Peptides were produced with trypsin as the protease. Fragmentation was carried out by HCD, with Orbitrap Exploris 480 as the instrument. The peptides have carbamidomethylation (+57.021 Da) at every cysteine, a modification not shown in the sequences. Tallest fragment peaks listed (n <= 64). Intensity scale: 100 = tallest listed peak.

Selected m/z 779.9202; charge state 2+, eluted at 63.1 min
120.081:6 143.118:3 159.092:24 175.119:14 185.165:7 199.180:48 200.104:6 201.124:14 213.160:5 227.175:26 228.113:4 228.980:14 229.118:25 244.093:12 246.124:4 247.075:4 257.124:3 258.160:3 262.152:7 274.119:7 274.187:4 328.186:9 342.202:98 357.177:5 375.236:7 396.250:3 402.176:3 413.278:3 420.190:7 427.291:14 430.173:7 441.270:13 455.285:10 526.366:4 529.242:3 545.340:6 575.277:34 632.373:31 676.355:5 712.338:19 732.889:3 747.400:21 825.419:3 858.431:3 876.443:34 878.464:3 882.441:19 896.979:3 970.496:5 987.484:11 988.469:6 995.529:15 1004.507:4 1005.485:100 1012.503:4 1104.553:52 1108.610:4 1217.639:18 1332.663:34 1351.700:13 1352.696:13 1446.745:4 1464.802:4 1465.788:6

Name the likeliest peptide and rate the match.
LLDLVEEN(deam)SGLTVR (very strong)

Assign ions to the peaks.
175.119 (y1); 185.165 (internal-LV-CO); 199.180 (a2); 201.124 (internal-TV); 213.160 (internal-LV); 227.175 (b2); 229.118 (internal-LD); 274.187 (y2); 328.186 (internal-DLV); 342.202 (b3); 375.236 (y3); 427.291 (a4); 441.270 (internal-LDLV); 455.285 (b4); 545.340 (y5); 632.373 (y6); 747.400 (y7); 858.431 (y8-H2O); 876.443 (y8); 1005.485 (y9); 1104.553 (y10); 1217.639 (y11); 1332.663 (y12)

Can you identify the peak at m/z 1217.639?
The peak at m/z 1217.639 is assigned to y11, which represents the last 11 residues (LVEENSGLTVR), charge 1+.